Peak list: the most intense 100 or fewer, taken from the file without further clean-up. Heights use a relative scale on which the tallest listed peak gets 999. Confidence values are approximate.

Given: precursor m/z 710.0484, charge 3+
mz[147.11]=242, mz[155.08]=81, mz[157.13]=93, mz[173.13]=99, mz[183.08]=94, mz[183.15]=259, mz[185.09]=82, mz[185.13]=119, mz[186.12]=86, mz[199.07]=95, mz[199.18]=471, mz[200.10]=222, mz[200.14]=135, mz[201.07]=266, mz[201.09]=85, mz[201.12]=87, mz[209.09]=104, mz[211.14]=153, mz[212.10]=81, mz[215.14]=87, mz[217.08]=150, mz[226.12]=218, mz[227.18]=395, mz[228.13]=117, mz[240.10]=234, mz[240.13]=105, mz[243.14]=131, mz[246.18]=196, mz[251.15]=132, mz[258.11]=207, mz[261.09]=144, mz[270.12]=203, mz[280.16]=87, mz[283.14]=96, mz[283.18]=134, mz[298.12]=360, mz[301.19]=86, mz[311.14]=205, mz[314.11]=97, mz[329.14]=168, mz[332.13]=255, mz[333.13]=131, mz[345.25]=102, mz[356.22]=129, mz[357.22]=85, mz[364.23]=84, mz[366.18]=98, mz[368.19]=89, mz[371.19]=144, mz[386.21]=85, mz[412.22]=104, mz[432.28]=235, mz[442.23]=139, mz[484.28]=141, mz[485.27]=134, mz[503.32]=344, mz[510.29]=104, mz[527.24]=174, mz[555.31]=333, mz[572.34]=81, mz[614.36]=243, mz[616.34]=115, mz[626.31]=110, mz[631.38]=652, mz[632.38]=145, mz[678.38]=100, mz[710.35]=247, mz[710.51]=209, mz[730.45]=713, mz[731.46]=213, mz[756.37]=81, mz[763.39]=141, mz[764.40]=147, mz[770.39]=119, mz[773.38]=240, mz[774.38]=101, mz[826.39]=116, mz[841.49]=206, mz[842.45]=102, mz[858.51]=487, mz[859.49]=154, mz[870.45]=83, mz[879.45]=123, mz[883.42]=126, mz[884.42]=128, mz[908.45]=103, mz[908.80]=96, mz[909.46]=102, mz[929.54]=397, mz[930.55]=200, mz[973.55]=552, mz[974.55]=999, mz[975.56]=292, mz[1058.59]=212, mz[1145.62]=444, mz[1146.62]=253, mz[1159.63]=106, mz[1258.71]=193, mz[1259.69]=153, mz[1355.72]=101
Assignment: LLEQAW(diox)PLSEAQVQASVVK (confidence 90%)
PTMs: dioxidation on W6
Explained intensity: 44%
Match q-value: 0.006
Residues whose order the peaks leave open: none
Annotation: 147.11: y1 | 173.13: y3^2 | 199.18: a2 | 227.18: b2 | 246.18: y2 | 311.14: int(EQA-H2O) | 329.14: int(EQA) | 345.25: y3 | 356.22: b3 | 357.22: y7-NH3^2 | 371.19: int(LEQ) | 386.21: int(VQAS) | 432.28: y4 | 442.23: int(LEQA) | 484.28: b4 | 503.32: y5 | 555.31: b5 | 614.36: y6-NH3 | 631.38: y6 | 632.38: y6 M+1 | 678.38: y13^2 | 730.45: y7 | 731.46: y7 M+1 | 773.38: b6 | 774.38: b6 M+1 | 841.49: y8-NH3 | 858.51: y8 | 929.54: y9 | 930.55: y9 M+1 | 1058.59: y10 | 1145.62: y11 | 1146.62: y11 M+1 | 1258.71: y12

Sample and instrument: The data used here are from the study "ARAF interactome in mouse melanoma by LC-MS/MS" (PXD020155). The sample is from Mus musculus. Conditions of this sample: strain: NRAS-mutated mouse melanoma cells; material: cultured melanoma cells; medium: HAM F-12 with 10% fetal bovine serum; extract: anti-ARAF immunoprecipitation, on-bead tryptic digest. Protease for the digest: trypsin. Instrument: Q Exactive HF-X, HCD.